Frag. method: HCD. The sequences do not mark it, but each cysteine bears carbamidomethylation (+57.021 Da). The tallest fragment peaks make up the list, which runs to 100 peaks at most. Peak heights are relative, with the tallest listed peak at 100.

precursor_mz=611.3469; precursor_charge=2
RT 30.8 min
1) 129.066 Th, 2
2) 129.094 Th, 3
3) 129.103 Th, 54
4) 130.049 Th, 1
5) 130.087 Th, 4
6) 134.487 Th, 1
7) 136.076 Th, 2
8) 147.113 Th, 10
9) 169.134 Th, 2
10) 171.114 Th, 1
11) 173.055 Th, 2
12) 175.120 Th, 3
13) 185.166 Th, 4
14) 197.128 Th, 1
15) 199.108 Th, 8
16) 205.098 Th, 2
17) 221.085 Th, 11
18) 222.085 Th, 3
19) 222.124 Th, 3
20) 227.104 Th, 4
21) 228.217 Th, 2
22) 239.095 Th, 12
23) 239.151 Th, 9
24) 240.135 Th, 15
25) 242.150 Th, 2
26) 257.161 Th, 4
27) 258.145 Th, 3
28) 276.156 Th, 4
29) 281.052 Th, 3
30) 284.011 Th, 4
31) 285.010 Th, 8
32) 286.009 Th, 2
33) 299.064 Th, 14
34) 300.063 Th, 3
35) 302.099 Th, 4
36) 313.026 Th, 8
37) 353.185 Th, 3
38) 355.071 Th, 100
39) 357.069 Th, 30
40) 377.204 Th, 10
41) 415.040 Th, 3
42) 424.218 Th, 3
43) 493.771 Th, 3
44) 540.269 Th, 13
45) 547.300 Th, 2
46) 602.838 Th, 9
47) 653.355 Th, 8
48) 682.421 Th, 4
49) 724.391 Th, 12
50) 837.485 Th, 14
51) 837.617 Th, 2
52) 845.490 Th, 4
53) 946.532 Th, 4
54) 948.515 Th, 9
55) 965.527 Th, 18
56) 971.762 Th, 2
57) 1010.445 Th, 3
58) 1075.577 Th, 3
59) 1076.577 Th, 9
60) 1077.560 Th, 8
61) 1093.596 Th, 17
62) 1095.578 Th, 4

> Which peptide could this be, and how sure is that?
KQQLALYTEK
Confidence: very high

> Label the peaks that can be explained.
129.103 is y1-H2O, 965.527 is y8, 1093.596 is y9, 240.135 is b2-NH3, 837.485 is y7, 540.269 is y4, 724.391 is y6, 147.113 is y1, 377.204 is y3, 948.515 is y8-NH3, 239.151 is b2-H2O, 602.838 is precursor-NH3 2+, 1076.577 is y9-NH3, 653.355 is y5, 946.532 is b8, 257.161 is b2, 130.087 is y1-NH3, 682.421 is b6, 845.490 is b7, 276.156 is y2, 1075.577 is b9, 258.145 is y2-H2O, 547.300 is y9 2+, 136.076 is imm. Y

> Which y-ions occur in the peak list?
y1, y2, y3, y4, y5, y6, y7, y8 and y9.